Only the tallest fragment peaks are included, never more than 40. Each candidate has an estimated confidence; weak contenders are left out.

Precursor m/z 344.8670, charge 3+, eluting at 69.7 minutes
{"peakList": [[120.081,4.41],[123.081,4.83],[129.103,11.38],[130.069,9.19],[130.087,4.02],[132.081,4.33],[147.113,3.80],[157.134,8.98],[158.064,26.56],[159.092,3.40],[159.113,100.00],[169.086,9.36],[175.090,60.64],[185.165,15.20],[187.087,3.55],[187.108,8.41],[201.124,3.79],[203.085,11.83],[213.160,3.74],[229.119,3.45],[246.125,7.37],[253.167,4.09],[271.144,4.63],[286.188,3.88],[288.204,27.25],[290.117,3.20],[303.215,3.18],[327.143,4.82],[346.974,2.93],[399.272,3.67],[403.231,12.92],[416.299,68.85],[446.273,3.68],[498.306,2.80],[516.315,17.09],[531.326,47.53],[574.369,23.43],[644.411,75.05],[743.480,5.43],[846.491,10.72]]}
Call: SVCVLDLRK (confidence 99%)
Modifications: none | Explained intensity: 71%
Ions assigned: 129.10 = y1-H2O | 130.09 = y1-NH3 | 147.11 = y1 | 159.11 = a2 | 175.09 = int VC-CO | 185.17 = int VL-CO | 187.11 = b2 | 201.12 = int LD-CO | 203.09 = int VC | 213.16 = int VL | 229.12 = int LD | 286.19 = y2-NH3 | 290.12 = b3 | 303.22 = y2 | 399.27 = y3-NH3 | 416.30 = y3 | 498.31 = int LDLR | 531.33 = y4 | 644.41 = y5 | 743.48 = y6 | 846.49 = y7

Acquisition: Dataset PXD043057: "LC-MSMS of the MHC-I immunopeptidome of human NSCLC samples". Species: Homo sapiens. Experimental condition: material: lung tumor tissue; clinical group: non-small cell lung carcinoma; extract: MHC class I immunoprecipitation (W6/32), eluted peptides. Note that the peptides were measured with no protease digestion. Instrument | orbitrap.